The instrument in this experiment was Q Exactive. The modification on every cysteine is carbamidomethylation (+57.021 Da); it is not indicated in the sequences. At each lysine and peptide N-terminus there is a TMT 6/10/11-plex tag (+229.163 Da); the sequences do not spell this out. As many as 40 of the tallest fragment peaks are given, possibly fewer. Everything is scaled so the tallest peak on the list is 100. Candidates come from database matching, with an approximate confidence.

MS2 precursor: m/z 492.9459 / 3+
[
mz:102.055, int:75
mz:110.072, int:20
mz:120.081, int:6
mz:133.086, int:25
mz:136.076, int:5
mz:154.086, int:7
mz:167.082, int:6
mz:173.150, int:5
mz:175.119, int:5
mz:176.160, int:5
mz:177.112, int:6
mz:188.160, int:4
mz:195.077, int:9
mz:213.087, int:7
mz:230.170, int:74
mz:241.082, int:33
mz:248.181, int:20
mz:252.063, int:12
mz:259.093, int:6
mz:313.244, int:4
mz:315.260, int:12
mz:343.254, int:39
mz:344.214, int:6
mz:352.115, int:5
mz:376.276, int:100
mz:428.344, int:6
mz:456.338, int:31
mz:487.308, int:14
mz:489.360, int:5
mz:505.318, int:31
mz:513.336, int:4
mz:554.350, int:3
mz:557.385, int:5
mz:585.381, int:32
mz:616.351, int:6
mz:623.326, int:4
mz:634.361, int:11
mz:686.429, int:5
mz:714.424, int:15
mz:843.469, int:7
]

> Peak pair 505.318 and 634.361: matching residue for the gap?
The gap amounts to 129.043; the matching residue is glutamate (E) at residue mass 129.043.

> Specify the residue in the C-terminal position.
Residue: lysine (K).

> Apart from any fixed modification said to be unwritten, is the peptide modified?
None to report.

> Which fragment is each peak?
- 376.276: y1
- 505.318: y2
- 634.361: y3
- 343.254: b1
- 456.338: b2
- 585.381: b3
- 714.424: b4
- 843.469: b5
- 487.308: y2-18
- 616.351: y3-18
- 315.260: a1
- 428.344: a2
- 557.385: a3
- 686.429: a4
- 241.082: int EE-18
- 259.093: int EE
- 102.055: imm(E)
- 230.170: intact tag

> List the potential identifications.
LLEEEEEK (prob. 85%); alternatively LIEEEEEK (prob. 15%)

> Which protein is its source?
Differentially expressed in FDCP 6 homolog (DEF6, Q9H4E7), residues 462 to 469; the same sequence is also encoded elsewhere (other genes: 1).